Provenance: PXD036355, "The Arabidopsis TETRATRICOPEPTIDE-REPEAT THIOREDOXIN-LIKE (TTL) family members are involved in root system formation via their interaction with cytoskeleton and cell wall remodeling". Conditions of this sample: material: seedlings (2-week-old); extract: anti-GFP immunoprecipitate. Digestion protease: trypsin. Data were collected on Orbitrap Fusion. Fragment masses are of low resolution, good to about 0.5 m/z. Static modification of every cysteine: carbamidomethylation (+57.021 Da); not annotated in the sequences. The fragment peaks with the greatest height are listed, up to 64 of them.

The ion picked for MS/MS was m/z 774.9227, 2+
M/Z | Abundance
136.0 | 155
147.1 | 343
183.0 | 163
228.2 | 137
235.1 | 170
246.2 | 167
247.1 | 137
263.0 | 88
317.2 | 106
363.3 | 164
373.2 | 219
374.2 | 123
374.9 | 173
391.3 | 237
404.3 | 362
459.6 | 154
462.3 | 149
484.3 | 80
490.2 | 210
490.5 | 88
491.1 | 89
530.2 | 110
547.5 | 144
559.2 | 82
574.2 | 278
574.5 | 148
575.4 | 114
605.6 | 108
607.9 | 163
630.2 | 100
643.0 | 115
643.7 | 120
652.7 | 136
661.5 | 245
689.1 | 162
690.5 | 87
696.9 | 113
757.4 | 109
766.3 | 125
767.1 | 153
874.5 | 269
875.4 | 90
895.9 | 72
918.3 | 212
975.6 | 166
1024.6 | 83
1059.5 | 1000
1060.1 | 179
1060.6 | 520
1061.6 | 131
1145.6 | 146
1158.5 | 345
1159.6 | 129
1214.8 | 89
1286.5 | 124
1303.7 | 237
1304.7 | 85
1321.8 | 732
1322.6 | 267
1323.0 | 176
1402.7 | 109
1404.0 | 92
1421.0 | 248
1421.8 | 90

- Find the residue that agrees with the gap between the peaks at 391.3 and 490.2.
  The interval measures 98.9 and matches valine (V), residue mass 99.1.

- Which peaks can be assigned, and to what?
  y1 +K = 147.1 | y2 +V = 246.2 | y3 +A = 317.2 | y4 +S = 404.3 | y6 +GI = 574.2 | y9 +GQD = 874.5 | y11 +GQ = 1059.5 | y12 +V = 1158.5 | y13 +Y = 1321.8 | y13 2+ = 661.5 | y14 +V = 1421.0 | b2 +KV = 228.2 | b3 +Y = 391.3 | b4 +V = 490.2 | b5 +G = 547.5 | b9 = 975.6 | b11 +GI = 1145.6 | b13 +SA = 1303.7 | b14 +V = 1402.7 | b3-H2O = 373.2 | b12-H2O = 1214.8 | a3 = 363.3 | a4 = 462.3 | b5-NH3 or y11 2+ = 530.2 | immonium Y = 136.0 | y9 isotope = 875.4 | y12 isotope = 1159.6 | b13 isotope = 1304.7 | y13 isotope = 1322.6 | y14 isotope = 1421.8

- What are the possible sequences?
  KVYVGQGQDGISAVK, 0.99